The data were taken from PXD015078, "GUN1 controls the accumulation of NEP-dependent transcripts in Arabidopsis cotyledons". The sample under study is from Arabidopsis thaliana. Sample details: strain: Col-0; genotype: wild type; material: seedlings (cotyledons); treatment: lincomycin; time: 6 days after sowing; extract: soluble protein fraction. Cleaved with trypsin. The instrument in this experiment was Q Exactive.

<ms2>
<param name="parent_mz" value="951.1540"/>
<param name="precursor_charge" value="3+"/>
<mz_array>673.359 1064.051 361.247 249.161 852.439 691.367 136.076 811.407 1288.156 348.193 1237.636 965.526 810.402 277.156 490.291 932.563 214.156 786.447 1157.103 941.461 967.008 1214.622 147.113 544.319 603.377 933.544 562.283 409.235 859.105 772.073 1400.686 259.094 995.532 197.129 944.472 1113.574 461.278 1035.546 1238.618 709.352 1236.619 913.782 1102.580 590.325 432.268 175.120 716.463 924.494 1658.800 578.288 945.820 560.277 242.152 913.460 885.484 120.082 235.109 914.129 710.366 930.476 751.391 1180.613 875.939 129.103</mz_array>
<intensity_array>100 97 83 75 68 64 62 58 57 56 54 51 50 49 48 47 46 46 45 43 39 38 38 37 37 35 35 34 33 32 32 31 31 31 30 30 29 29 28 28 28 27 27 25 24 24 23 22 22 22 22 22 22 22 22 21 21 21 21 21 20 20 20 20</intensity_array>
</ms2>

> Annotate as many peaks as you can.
{"y1": 175.120, "y3": 409.235, "y6": 751.391, "y7": 852.439, "y8": 965.526, "y9": 1102.580, "y15²⁺": 885.484, "y16²⁺": 967.008, "y17²⁺": 1035.546, "y18²⁺": 1064.051, "y19²⁺": 1113.574, "y20²⁺": 1157.103, "y21²⁺": 1214.622, "y22²⁺": 1288.156, "y22³⁺": 859.105, "y23³⁺": 913.460, "b2": 277.156, "a2": 249.161, "immonium F": 120.082, "immonium Y": 136.076}

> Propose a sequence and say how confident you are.
#1 LYFDSVGHYSRPDVLHLTVNEHPR - 0.99